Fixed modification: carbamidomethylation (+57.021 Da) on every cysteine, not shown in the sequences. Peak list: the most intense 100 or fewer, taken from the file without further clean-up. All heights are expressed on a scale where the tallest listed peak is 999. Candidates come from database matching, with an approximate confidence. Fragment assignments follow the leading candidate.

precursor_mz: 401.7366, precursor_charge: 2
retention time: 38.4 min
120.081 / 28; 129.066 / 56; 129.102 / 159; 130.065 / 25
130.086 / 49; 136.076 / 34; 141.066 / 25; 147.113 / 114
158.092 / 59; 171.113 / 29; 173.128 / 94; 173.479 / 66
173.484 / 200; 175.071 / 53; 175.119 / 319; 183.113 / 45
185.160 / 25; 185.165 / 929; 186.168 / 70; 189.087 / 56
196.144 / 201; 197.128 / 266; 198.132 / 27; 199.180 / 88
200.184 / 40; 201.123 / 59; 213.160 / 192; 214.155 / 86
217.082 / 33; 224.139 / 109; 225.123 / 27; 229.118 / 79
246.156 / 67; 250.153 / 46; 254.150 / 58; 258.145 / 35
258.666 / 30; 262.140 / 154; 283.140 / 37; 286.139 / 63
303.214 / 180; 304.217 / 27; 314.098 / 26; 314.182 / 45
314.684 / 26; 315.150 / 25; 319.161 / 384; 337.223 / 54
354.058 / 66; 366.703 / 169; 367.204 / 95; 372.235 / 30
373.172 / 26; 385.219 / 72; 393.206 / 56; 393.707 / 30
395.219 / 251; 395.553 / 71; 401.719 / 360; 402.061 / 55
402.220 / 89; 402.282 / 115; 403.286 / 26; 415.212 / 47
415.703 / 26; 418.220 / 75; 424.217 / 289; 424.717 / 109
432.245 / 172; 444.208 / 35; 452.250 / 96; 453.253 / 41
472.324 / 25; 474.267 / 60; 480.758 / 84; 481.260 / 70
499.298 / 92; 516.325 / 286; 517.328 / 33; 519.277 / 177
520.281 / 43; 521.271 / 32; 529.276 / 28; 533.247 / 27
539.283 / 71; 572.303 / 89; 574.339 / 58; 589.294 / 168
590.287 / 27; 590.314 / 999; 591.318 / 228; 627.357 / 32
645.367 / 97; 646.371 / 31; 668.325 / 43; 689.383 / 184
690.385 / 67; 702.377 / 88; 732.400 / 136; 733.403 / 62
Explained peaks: [(147.113, "y1 +K"), (262.140, "y2 +D"), (319.161, "y3 +G"), (432.245, "y4 +I"), (519.277, "y5 +S"), (590.314, "y6 +A"), (689.383, "y7 +V"), (213.160, "b2 +LV"), (129.102, "y1-H2O"), (130.086, "y1-NH3"), (572.303, "y6-H2O"), (185.165, "a2"), (258.145, "VAS internal"), (286.139, "IGD internal"), (373.172, "SIGD internal"), (186.168, "a2 13C"), (520.281, "y5 13C"), (591.318, "y6 13C"), (690.385, "y7 13C")]
Assignment: LVASIGDK [near certain]
Modified residues: none | Elemental formula: C35H63N9O12 | Theoretical neutral mass: 801.4596 Da | Backbone bonds with an ion: 7 of 7 | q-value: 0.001 | From protein: Uncharacterized protein (CHLRE_16g670973v5, A8JBE2) | Position in protein: 135-142 | Organism: Chlamydomonas reinhardtii | Observed mass: 801.459 Da

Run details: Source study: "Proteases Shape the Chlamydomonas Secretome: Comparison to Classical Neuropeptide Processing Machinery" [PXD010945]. The specimen is from Chlamydomonas reinhardtii. Recorded for this sample: material: soluble secretome of mating gametes; extract: SDS-PAGE gel slice, tryptic digest. The proteins were cleaved with trypsin. Fragmentation was carried out by HCD, with Orbitrap Fusion as the instrument.